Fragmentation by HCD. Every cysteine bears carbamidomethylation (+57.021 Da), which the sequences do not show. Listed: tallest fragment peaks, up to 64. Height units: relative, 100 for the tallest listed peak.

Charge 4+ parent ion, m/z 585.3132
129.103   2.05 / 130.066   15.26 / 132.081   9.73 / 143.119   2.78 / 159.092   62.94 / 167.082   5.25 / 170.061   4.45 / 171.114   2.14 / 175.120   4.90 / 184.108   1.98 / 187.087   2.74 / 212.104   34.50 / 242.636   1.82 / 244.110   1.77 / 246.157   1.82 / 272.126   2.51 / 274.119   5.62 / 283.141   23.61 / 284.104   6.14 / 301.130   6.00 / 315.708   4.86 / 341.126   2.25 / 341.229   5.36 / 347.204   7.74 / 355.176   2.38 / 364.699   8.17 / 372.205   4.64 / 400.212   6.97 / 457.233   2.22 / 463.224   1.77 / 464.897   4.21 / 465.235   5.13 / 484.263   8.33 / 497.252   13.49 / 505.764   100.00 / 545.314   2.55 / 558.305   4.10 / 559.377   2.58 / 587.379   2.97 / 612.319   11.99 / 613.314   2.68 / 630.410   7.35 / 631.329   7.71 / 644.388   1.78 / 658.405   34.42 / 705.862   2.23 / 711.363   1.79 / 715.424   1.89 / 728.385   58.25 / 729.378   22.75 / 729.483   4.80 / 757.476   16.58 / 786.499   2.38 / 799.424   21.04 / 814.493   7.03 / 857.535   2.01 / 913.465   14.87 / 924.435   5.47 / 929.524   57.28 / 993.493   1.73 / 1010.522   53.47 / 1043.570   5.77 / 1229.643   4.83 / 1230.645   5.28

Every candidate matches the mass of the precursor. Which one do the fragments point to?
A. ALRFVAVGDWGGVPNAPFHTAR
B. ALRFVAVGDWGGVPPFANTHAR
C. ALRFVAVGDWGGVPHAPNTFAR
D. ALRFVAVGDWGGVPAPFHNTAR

Result: A, ALRFVAVGDWGGVPNAPFHTAR.

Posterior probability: 99%
Ions assigned: y1 = 175.12, y2 = 246.16, y3 = 347.20, y4 = 484.26, y4^2 = 242.64, y5 = 631.33, y6 = 728.39, y6^2 = 364.70, y7 = 799.42, y7^2 = 400.21, y8 = 913.47, y8^2 = 457.23, y9 = 1010.52, y9^2 = 505.76, y12^2 = 612.32, b3 = 341.23, b6 = 658.41, b7 = 757.48, b8 = 814.49, b9 = 929.52, b10^2 = 558.31, b12 = 1229.64, y5-18 = 613.31, y6-17 = 711.36, y9-17 = 993.49, y9-17^2 = 497.25, a6 = 630.41, a7 = 729.48, a8 = 786.50, internal VA-28 = 143.12, internal VA = 171.11, internal PN-28 = 184.11, internal PN = 212.10, internal WG = 244.11, internal VGD = 272.13, internal PNA = 283.14, internal WGG = 301.13, W immonium = 159.09, b12 13C = 1230.65